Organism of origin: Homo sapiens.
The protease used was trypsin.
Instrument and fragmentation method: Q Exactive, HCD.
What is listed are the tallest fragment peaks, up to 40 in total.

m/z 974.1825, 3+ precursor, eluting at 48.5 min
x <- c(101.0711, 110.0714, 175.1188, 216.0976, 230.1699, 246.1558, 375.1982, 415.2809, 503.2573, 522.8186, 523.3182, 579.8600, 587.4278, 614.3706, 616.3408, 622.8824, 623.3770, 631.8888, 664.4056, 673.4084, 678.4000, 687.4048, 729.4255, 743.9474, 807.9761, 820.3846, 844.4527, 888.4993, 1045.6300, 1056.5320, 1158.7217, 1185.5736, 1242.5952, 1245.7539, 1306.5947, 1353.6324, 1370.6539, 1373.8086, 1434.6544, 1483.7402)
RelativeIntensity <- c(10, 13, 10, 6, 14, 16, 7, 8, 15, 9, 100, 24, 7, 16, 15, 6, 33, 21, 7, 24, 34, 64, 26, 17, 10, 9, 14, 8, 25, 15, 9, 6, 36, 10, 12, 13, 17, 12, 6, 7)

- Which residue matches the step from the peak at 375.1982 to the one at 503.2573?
  Measured gap 128.0591 versus residue mass 128.0586: a match to glutamine (Q).

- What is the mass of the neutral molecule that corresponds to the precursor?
  Multiplying (m/z − 1.00728) by 3 gives a neutral mass of 2919.526 Da.

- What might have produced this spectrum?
  (tmt)-K(tmt)LETDISQIQGEM(ox)EDIIQEAR (99%)

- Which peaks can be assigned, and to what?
  - 175.1188: y1
- 246.1558: y2
- 375.1982: y3
- 503.2573: y4
- 616.3408: y5
- 729.4255: y6
- 844.4527: y7
- 1306.5947: y11
- 1434.6544: y12
- 587.4278: b1
- 415.2809: b3^2
- 1045.6300: b5
- 523.3182: b5^2
- 1158.7217: b6
- 579.8600: b6^2
- 1245.7539: b7
- 623.3770: b7^2
- 1373.8086: b8
- 687.4048: b8^2
- 743.9474: b9^2
- 807.9761: b10^2
- 1056.5320: y9-CH4SO
- 1185.5736: y10-CH4SO
- 1242.5952: y11-CH4SO
- 1370.6539: y12-CH4SO
- 1483.7402: y13-CH4SO
- 614.3706: b7-H2O^2
- 678.4000: b8-H2O^2
- 216.0976: internal SQ
- 101.0711: immonium Q
- 230.1699: cleaved tag